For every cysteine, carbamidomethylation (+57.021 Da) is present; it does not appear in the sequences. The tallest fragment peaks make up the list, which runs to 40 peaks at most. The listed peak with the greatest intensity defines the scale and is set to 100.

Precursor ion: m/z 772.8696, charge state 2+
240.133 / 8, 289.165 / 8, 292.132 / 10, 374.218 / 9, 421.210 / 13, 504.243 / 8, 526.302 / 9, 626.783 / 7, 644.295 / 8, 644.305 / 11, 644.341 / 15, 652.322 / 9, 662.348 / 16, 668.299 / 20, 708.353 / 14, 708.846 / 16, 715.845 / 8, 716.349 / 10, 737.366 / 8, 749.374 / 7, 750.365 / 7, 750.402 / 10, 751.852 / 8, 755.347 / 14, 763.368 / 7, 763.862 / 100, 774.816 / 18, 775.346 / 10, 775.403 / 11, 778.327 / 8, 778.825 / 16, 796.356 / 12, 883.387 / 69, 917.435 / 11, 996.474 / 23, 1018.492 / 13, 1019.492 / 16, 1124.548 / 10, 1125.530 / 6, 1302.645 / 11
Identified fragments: 289.165 -> y2 +NR, 668.299 -> y5 +SEY, 796.356 -> y6 +Q, 883.387 -> y7 +S, 996.474 -> y8 +L, 1124.548 -> y9 +Q, 644.305 -> y10 2+ +Y, 708.353 -> y11 2+ +K, 421.210 -> b3 +EKY, 662.348 -> b5 +QL, 749.374 -> b6 +S, 240.133 -> b2-H2O, 644.341 -> b5-H2O, 763.862 -> parent-H2O 2+, 292.132 -> internal-YQ
Ranked matches:
* EKYQLSQSEYNR (prob. 0.99)
Elemental formula: C66H101N19O24
Calculated monoisotopic mass: 1543.7267 Da
Precursor error: -1.3 ppm
Bonds covered: 8 of 11
Residues whose order the peaks leave open: S8-Y10, N11-R12

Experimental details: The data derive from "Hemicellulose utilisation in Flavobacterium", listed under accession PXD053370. Species of origin: Flavobacterium sp. F52. Recorded for this sample: strain: DSM2064 (UW101); material: whole cells; medium: minimal A medium with xyloglucan. Digestion: trypsin. Instrument of acquisition: Orbitrap Fusion.